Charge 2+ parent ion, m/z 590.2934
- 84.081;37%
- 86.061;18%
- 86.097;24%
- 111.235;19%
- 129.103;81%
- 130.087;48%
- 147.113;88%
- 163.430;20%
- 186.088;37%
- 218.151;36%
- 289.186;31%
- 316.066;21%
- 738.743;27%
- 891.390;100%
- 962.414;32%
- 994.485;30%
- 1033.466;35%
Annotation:
  147.113 y1
  218.151 y2
  289.186 y3
  994.485 y9
  186.088 b2
  891.390 b8
  962.414 b9
  1033.466 b10
  129.103 y1-H2O
  130.087 y1-NH3
  84.081 immonium K-NH3
Candidates: {"GQYGRVDDAAK": "90%"}
Formula: C49H78N16O18 | Calculated monoisotopic mass: 1178.5680 Da | Precursor error: +3.6 ppm | Backbone bonds with an ion: 4 of 10 | Protein match: NIF system FeS cluster assembly NifU N-terminal domain-containing protein (ANACAC_01372, B0MCT0) | Protein positions: 213-223 | Taxon: Anaerostipes caccae | Stretches of unproven order: G1-Q2, Y3-D8

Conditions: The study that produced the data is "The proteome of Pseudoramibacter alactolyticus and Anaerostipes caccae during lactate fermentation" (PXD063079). The study covers Anaerostipes caccae and Pseudoramibacter alactolyticus. Sample conditions: material: cells; time: mid-exponential phase. Protease used: trypsin. Tandem mass spectra were obtained on Q Exactive by means of HCD fragmentation.